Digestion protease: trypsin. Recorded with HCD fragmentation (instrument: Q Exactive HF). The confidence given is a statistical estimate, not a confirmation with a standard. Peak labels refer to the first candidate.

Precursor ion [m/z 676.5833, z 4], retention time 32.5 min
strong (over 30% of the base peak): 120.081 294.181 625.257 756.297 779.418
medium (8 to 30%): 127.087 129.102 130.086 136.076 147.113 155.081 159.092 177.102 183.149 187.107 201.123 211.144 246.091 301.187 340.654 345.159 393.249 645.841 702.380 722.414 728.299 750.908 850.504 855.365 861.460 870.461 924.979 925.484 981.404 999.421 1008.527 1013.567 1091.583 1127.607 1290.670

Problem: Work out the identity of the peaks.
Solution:
- 120.081: imm F
- 127.087: int(GP-CO)
- 129.102: y1-H2O
- 130.086: y1-NH3
- 136.076: imm Y
- 147.113: y1
- 155.081: int(GP)
- 183.149: int(PI-CO)
- 187.107: a2
- 211.144: int(PI)
- 294.181: y2
- 393.249: y3
- 625.257: b6
- 645.841: y10++
- 702.380: y11++
- 722.414: y6
- 728.299: a7
- 750.908: y12++
- 756.297: b7
- 779.418: y13++
- 850.504: y7
- 855.365: b8
- 924.979: y16++
- 925.484: y16++ iso1
- 981.404: b10-H2O
- 999.421: b10
- 1013.567: y8
- 1127.607: y9
- 1290.670: y10

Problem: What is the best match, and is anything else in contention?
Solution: DVSHGEMVSGFGPIYNYKDTIVFK (almost certain, 99%)

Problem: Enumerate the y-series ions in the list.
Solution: y1, y2, y3, y6, y7, y8, y9, y10, y11, y12, y13 and y16.

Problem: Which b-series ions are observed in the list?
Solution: b6, b7, b8 and b10.